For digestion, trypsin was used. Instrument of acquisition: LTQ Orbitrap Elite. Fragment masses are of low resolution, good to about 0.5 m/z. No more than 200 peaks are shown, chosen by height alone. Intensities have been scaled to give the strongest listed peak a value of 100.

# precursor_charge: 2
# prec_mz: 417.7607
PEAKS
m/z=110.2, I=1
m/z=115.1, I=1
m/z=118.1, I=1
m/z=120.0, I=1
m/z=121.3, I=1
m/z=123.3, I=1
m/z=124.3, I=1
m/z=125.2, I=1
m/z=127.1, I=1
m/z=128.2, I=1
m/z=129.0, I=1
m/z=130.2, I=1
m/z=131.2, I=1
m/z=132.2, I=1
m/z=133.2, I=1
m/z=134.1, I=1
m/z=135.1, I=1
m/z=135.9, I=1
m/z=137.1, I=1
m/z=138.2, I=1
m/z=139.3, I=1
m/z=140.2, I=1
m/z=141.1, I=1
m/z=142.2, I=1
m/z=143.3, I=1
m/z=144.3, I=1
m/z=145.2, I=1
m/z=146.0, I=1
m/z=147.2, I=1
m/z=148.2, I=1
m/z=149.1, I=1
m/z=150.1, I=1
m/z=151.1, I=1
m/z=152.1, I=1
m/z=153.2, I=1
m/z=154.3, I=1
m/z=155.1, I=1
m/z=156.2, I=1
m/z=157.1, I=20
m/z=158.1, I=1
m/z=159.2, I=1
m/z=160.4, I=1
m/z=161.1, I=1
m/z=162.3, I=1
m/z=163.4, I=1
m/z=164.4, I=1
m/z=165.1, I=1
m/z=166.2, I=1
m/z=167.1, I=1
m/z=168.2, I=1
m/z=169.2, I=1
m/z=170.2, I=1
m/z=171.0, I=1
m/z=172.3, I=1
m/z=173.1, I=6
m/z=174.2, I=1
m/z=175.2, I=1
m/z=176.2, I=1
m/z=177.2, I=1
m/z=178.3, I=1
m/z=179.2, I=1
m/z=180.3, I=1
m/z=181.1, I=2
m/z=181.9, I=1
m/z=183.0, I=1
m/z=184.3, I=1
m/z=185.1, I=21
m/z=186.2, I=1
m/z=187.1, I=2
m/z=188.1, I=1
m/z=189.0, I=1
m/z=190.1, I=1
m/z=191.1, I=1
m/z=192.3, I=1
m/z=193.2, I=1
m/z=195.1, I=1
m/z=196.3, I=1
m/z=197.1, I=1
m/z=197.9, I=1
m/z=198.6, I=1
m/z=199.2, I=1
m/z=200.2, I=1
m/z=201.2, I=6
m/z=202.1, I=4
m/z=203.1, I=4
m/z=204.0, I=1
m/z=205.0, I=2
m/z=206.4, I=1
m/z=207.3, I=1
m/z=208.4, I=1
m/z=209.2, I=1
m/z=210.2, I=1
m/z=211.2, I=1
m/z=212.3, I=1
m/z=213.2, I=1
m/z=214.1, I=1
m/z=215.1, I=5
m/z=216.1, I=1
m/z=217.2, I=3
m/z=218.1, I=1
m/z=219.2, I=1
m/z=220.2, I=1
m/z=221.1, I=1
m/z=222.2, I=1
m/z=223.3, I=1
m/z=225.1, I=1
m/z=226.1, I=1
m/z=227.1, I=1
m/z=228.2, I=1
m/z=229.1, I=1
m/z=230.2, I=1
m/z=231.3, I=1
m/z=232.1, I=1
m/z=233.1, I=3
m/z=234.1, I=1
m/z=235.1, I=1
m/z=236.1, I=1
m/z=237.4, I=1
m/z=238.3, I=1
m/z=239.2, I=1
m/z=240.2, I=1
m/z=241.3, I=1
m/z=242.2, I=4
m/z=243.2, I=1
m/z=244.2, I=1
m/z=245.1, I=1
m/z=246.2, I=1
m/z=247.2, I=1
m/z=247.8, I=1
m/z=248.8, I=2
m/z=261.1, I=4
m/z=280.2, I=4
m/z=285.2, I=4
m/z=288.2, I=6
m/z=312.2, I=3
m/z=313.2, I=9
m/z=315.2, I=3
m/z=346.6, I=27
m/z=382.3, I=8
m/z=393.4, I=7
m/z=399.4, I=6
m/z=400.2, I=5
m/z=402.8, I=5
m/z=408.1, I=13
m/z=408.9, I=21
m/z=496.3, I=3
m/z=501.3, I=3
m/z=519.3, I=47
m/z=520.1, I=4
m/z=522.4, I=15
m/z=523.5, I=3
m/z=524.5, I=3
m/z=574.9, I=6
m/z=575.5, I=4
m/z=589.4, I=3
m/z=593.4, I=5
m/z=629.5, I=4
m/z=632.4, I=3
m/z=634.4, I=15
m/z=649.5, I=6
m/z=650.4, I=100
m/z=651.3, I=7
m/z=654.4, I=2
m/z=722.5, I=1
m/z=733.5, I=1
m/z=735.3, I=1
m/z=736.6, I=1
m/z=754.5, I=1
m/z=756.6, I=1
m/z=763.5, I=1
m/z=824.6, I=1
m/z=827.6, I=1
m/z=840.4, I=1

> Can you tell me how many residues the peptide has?
8 residues in total.

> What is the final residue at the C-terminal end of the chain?
Arginine, written R.

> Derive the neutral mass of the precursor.
Applying (m/z − 1.00728) × 2 yields 833.507 Da.

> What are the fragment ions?
y1 +R(+6) = 181.1 | y2 +V = 280.2 | y3 +I = 393.4 | y4 +E = 522.4 | y5 +A = 593.4 | y6 +G = 650.4 | y7^2 +L = 382.3 | b2 +AL = 185.1 | b3 +G = 242.2 | b4 +A = 313.2 | b7 +EIV = 654.4 | y5-H2O = 575.5 | y6-H2O = 632.4 | a2 = 157.1 | prec-H2O^2 = 408.9 | y4 M+1 = 523.5 | y6 M+1 = 651.3

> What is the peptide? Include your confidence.
ALGAEIVR(+6) (prob. 99%)

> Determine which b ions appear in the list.
b2, b3, b4 and b7.